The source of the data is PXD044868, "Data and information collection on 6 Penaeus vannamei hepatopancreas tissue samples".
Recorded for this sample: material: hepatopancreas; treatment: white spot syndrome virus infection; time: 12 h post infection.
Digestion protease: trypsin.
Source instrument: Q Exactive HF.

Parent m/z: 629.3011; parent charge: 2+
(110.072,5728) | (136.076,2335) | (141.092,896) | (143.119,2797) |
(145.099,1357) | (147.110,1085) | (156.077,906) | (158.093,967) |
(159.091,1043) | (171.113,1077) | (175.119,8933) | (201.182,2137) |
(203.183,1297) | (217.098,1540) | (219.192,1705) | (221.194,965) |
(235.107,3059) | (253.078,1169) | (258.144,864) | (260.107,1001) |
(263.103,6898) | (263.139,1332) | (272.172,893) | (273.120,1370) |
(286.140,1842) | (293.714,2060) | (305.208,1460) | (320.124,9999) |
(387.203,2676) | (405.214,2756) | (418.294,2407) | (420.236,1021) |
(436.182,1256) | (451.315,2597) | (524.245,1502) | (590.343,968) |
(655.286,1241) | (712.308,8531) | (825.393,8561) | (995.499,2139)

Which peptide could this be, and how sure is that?
FDGILGMAYDR (prob. 99%)

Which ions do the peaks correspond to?
b3 (320.124), y1 (175.119), y7 (825.393), y6 (712.308), b2 (263.103), a2 (235.107), internal GI-CO (143.119), Y immonium (136.076), y9 (995.499), internal DGI (286.140), y4 (524.245), y2-NH3 (273.120), y3-NH3 (436.182), y5 (655.286), internal GI (171.113), internal GMA (260.107), y1-NH3 (158.093)

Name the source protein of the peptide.
Cathepsin D (A0A5P9Q4L4), residues 170 to 180 (other genes whose proteins hold it: 1).

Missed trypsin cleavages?
Missed sites: 0.

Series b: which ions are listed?
b2 and b3.

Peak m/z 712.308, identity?
Peak m/z 712.308 -> y6: the last 6 residues (GMAYDR), charge 1+.